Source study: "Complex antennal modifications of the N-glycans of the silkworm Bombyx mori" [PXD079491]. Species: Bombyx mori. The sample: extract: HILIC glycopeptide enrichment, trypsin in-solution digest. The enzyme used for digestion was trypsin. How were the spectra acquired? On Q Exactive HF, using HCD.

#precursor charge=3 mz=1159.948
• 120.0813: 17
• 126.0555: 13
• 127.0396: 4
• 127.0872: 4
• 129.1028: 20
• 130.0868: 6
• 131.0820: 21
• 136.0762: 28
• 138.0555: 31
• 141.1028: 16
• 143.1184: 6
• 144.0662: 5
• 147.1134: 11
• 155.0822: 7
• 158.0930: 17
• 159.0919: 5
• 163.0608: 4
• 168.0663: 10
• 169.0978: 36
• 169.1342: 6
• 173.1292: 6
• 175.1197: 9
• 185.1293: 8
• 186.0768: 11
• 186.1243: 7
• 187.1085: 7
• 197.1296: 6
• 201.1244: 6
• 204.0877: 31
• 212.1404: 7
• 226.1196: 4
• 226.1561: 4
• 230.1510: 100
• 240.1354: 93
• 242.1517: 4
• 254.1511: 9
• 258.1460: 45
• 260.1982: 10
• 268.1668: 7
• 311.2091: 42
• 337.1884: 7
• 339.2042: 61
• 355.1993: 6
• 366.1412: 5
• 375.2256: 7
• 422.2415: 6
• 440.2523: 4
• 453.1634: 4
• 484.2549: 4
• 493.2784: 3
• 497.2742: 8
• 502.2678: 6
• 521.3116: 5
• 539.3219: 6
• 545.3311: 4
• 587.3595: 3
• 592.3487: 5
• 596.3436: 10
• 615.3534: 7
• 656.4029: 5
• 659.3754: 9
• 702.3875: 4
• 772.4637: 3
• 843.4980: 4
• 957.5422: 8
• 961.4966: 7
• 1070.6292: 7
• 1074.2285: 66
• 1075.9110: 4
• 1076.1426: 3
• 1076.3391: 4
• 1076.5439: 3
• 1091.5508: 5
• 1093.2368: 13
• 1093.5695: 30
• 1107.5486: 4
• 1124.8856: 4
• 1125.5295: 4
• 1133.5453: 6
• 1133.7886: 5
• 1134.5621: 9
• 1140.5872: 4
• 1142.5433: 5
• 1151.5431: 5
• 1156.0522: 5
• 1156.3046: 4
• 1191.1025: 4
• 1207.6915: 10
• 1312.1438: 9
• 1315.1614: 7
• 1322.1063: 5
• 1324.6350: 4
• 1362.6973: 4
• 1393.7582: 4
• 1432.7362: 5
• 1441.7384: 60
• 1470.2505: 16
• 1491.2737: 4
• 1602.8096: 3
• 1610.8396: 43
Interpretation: (+57.02)-TVPAAVPGVTFLSGGQSEEEASVHLNAINAVDLK - more likely than not
Observed mass: 3476.822 Da
What each peak is: 230.1510 a2, 240.1354 b2-H2O, 1074.2285 y32+++, 339.2042 internal VPAA, 1441.7384 y28++, 258.1460 b2, 1610.8396 y32++, 169.0978 internal PA, 131.0820 a1, 129.1028 y1-H2O, 120.0813 Imm-F, 141.1028 internal PA-CO, 147.1134 y1, 260.1982 y2, 596.3436 b6, 1207.6915 y11, 659.3754 y6, 1134.5621 y22++, 254.1511 internal VPG, 497.2742 b5, 957.5422 y9, 185.1293 internal AI, 268.1668 internal VPA, 155.0822 internal PG, 1315.1614 y25++, 375.2256 y3, 187.1085 internal SV, 1070.6292 y10, 337.1884 b3-H2O, 615.3534 internal PGVTFL, 173.1292 internal VT-CO, 201.1244 internal VT, 130.0868 y1-NH3, 355.1993 b3, 169.1342 internal VP-CO, 502.2678 internal PGVTF, 197.1296 internal VP, 1432.7362 y28-H2O++, 1491.2737 y29++, 843.4980 y8, 242.1517 internal AAV, 127.0872 internal PG-CO, 1191.1025 y23++, 545.3311 y5, 772.4637 y7, 493.2784 internal PAAVPG